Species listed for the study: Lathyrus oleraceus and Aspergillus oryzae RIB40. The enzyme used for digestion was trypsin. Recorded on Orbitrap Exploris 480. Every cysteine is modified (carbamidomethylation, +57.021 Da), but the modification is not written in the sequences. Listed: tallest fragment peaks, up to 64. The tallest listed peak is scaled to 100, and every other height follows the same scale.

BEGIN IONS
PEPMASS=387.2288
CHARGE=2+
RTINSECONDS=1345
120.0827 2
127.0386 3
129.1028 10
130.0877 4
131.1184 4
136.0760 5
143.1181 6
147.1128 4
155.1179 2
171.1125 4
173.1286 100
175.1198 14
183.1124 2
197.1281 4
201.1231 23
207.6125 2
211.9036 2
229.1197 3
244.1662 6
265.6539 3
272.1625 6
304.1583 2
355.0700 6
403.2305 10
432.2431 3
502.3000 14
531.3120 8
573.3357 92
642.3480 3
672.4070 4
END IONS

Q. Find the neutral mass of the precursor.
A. It is 772.443 Da, since (m/z − 1.00728) × 2 gives that value.

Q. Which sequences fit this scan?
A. TVAVVER
Match confidence: 0.99

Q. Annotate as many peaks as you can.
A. 175.12: y1 +R, 304.16: y2 +E, 403.23: y3 +V, 502.30: y4 +V, 573.34: y5 +A, 672.41: y6 +V, 201.12: b2 +TV, 272.16: b3 +A, 183.11: b2-H2O, 173.13: a2, 244.17: a3, 143.12: int(VA-CO), 171.11: int(VA), 229.12: int(VE)